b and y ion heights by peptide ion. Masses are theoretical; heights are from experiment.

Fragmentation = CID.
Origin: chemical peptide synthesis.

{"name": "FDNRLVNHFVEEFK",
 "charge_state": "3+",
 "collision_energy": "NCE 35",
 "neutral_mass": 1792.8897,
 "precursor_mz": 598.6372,
 "mz": [212.116, 263.103, 267.127, 294.181, 323.669, 326.171, 373.203, 377.146, 399.705, 423.224, 430.225, 468.235, 498.754, 525.256, 533.247, 552.266, 572.288, 621.823, 631.332, 646.331, 651.335, 686.344, 709.383, 745.399, 750.865, 766.404, 798.403, 824.399, 859.442, 935.462, 996.501, 1049.505, 1143.569, 1148.573, 1242.638, 1261.658, 1371.680, 1500.723],
 "y": [6, 13, 4, 495, 5, 2, 8, 3, 13, 39, 8, 178, 286, 69, 37, 94, 287, 117, 24, 48, 448, 191, 12, 121, 1000, 86, 417, 166, 206, 43, 63, 37, 16, 1, 9, 1, 1, 1],
 "assignment": ["y3++", "b2", "b4++", "y2", "b5++", "y5++", "b6++", "b3", "y6++", "y3", "b7++", "y7++", "b8++", "y8++", "b4", "y4", "b9++", "b10++", "y10++", "b5", "y5", "b11++", "y11++", "b6", "b12++", "y12++", "y6", "b13++", "b7", "y7", "b8", "y8", "b9", "y9", "b10", "y10", "b11", "b12"]}

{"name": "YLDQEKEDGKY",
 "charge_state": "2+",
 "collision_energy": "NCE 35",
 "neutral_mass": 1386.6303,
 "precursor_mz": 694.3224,
 "mz": [277.155, 306.137, 310.176, 367.198, 370.185, 389.193, 392.182, 434.706, 453.714, 482.225, 498.735, 511.227, 520.240, 556.249, 603.786, 611.267, 612.791, 649.283, 739.362, 777.378, 868.405, 906.420, 996.463, 1021.447, 1078.469, 1111.490, 1206.564, 1224.574],
 "y": [260, 3, 37, 408, 3, 1, 239, 2, 5, 167, 66, 9, 62, 624, 1000, 107, 726, 193, 272, 57, 173, 199, 154, 900, 289, 518, 72, 11],
 "assignment": ["b2", "y5++", "y2", "y3", "y6++", "b6++", "b3", "y7++", "b7++", "y4", "y8++", "b8++", "b4", "y9++", "b10++", "y5", "y10++", "b5", "y6", "b6", "y7", "b7", "y8", "b8", "b9", "y9", "b10", "y10"]}

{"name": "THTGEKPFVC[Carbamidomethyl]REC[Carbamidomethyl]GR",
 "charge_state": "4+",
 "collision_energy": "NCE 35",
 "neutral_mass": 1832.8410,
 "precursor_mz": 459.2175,
 "mz": [175.119, 199.095, 218.778, 226.443, 232.140, 239.114, 251.129, 261.110, 312.809, 327.664, 333.175, 339.161, 340.162, 361.832, 376.190, 386.518, 392.171, 394.183, 397.183, 419.176, 436.882, 438.552, 449.725, 468.711, 479.896, 481.566, 498.903, 499.259, 521.214, 532.585, 542.245, 578.272, 579.274, 590.771, 654.321, 657.325, 677.315, 719.340, 747.851, 751.373, 798.375, 830.372, 997.510, 1180.535],
 "y": [5, 10, 2, 4, 4, 204, 6, 8, 5, 9, 4, 13, 26, 5, 16, 7, 31, 678, 20, 38, 119, 36, 229, 103, 12, 10, 306, 306, 34, 1000, 173, 55, 19, 656, 52, 5, 5, 13, 6, 1, 4, 2, 1, 1],
 "assignment": ["y1", "b4++", "b6+++", "y5+++", "y2", "b2", "b7+++", "y4++", "y7+++", "b6++", "b9+++", "y5++", "b3", "y8+++", "b7++", "b10+++", "y3", "y9+++", "b4", "y6++", "y10+++", "b11+++", "b8++", "y7++", "y11+++", "b12+++", "y12+++", "b9++", "y4", "y13+++", "y8++", "y14+++", "b10++", "y9++", "b6", "b11++", "y5", "y11++", "y12++", "b7", "y13++", "b14++", "b9", "y9"]}

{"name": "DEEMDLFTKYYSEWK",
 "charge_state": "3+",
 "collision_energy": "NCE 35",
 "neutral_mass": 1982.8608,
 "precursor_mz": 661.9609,
 "mz": [245.077, 275.137, 333.192, 356.669, 374.119, 438.200, 462.235, 502.248, 505.160, 549.267, 552.772, 555.245, 620.187, 626.306, 636.776, 682.848, 712.330, 718.308, 733.271, 740.361, 761.824, 805.882, 875.393, 880.339, 919.385, 934.924, 981.387, 1003.488, 1104.536, 1109.482, 1251.604, 1272.545, 1435.609, 1610.756, 1651.683],
 "y": [175, 4, 52, 42, 93, 15, 10, 38, 30, 129, 68, 34, 31, 177, 39, 136, 144, 29, 38, 210, 6, 1000, 111, 23, 25, 14, 38, 3, 3, 39, 1, 18, 2, 1, 1],
 "assignment": ["b2", "y4++", "y2", "y5++", "b3", "y6++", "y3", "y7++", "b4", "y4", "y8++", "b9++", "b5", "y9++", "b10++", "y10++", "y5", "b11++", "b6", "y11++", "b12++", "y12++", "y6", "b7", "b14++", "y14++", "b8", "y7", "y8", "b9", "y9", "b10", "b11", "y12", "b13"]}

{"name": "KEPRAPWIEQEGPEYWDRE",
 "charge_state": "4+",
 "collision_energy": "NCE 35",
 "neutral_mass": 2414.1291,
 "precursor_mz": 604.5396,
 "mz": [171.104, 178.102, 210.098, 227.134, 256.153, 258.145, 289.161, 291.672, 303.138, 304.162, 326.855, 340.198, 355.198, 384.669, 412.556, 419.188, 433.238, 455.570, 489.780, 497.717, 511.299, 554.301, 582.336, 605.268, 618.330, 654.778, 682.852, 704.666, 711.362, 719.299, 756.699, 763.019, 768.331, 775.842, 824.410, 865.468, 897.374, 905.942, 917.408, 978.552, 994.427, 1051.448, 1056.495, 1079.503, 1107.595, 1134.545, 1144.024, 1180.491, 1235.653, 1308.549, 1364.696, 1518.770],
 "y": [1, 1, 1, 41, 3, 13, 2, 2, 47, 160, 4, 2, 3, 240, 7, 254, 19, 96, 123, 518, 7, 114, 15, 3, 118, 15, 290, 31, 784, 18, 574, 30, 450, 37, 1000, 4, 101, 358, 4, 7, 79, 23, 1, 2, 8, 1, 1, 3, 1, 1, 1, 1],
 "assignment": ["b4+++", "b3++", "y3++", "b6+++", "b4++", "b2", "b7+++", "b5++", "y4++", "y2", "b8+++", "b6++", "b3", "y5++", "b10+++", "y3", "b7++", "b11+++", "b8++", "y7++", "b4", "b9++", "b5", "y4", "b10++", "y10++", "b11++", "b17+++", "b12++", "y11++", "b18+++", "y18+++", "y5", "y12++", "b14++", "b7", "y6", "b15++", "y14++", "b8", "y7", "y8", "b17++", "y17++", "b9", "b18++", "y18++", "y9", "b10", "y10", "b11", "b13"]}

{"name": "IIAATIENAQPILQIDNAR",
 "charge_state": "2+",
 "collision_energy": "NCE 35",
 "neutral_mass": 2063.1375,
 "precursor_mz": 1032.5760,
 "mz": [298.213, 360.199, 369.250, 470.297, 475.226, 520.298, 583.381, 584.328, 588.310, 712.424, 716.369, 826.467, 829.453, 848.455, 883.973, 897.504, 919.492, 942.537, 976.034, 1039.589, 1122.615, 1167.648, 1235.699, 1238.685, 1348.783, 1352.728, 1476.842, 1481.771, 1589.926, 1594.855, 1695.902, 1704.953, 1766.940, 1818.996, 1837.977, 1890.033],
 "y": [1, 83, 4, 37, 172, 7, 70, 15, 164, 59, 376, 69, 365, 35, 29, 382, 44, 31, 7, 1000, 19, 433, 132, 143, 100, 165, 70, 211, 90, 48, 23, 19, 1, 23, 2, 32],
 "assignment": ["b3", "y3", "b4", "b5", "y4", "y9++", "b6", "y10++", "y5", "b7", "y6", "b8", "y7", "y15++", "y16++", "b9", "y17++", "y8", "y18++", "y9", "b11", "y10", "b12", "y11", "b13", "y12", "b14", "y13", "b15", "y14", "y15", "b16", "y16", "b17", "y17", "b18"]}

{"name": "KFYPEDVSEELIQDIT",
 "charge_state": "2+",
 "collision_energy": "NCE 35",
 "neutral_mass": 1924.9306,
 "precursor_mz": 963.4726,
 "mz": [276.171, 348.177, 439.234, 476.235, 536.287, 548.253, 589.319, 612.775, 665.329, 669.317, 702.403, 725.859, 780.356, 789.888, 831.446, 847.401, 879.425, 903.943, 960.488, 966.457, 1047.520, 1095.499, 1146.589, 1224.542, 1261.616, 1337.626, 1390.658, 1450.710, 1487.711, 1578.769, 1650.775, 1693.796, 1797.843],
 "y": [3, 17, 112, 97, 6, 7, 44, 6, 55, 47, 57, 86, 75, 92, 61, 485, 282, 1000, 1, 8, 92, 110, 29, 138, 20, 210, 3, 388, 197, 101, 25, 32, 2],
 "assignment": ["b2", "y3", "b3", "y4", "b4", "b9++", "y5", "b10++", "b5", "b11++", "y6", "b12++", "b6", "b13++", "y7", "b14++", "b7", "b15++", "y8", "b8", "y9", "b9", "y10", "b10", "y11", "b11", "y12", "b12", "y13", "b13", "y14", "b14", "y15"]}

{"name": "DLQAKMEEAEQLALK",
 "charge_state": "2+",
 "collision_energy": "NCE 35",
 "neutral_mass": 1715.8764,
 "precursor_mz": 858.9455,
 "mz": [260.197, 331.234, 357.177, 428.214, 444.318, 451.253, 473.221, 508.740, 556.309, 572.377, 573.261, 581.295, 637.290, 645.342, 680.861, 687.349, 693.832, 701.419, 729.351, 744.890, 772.456, 785.893, 801.432, 816.392, 901.499, 945.435, 1016.472, 1030.542, 1145.514, 1161.582, 1273.573, 1289.677, 1360.714, 1386.657, 1457.694, 1488.773, 1570.778],
 "y": [24, 51, 116, 195, 73, 8, 4, 21, 77, 116, 41, 10, 76, 120, 207, 177, 136, 127, 83, 148, 359, 92, 552, 163, 227, 99, 78, 547, 108, 1000, 109, 284, 207, 74, 135, 4, 88],
 "assignment": ["y2", "y3", "b3", "b4", "y4", "y8++", "b8++", "b9++", "b5", "y5", "b10++", "y10++", "b11++", "y11++", "y12++", "b6", "b12++", "y6", "b13++", "y13++", "y7", "b14++", "y14++", "b7", "y8", "b8", "b9", "y9", "b10", "y10", "b11", "y11", "y12", "b12", "b13", "y13", "b14"]}

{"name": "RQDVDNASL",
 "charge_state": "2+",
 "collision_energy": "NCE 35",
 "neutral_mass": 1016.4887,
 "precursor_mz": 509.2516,
 "mz": [219.134, 250.135, 285.167, 290.171, 364.670, 400.188, 400.194, 404.214, 443.704, 499.262, 519.241, 614.289, 618.309, 728.332, 733.336, 799.369, 861.395, 886.401],
 "y": [318, 2, 12, 30, 9, 203, 203, 33, 1000, 103, 28, 49, 5, 89, 7, 659, 1, 310],
 "assignment": ["y2", "b4++", "b2", "y3", "b6++", "b7++", "b3", "y4", "b8++", "b4", "y5", "b5", "y6", "b6", "y7", "b7", "y8", "b8"]}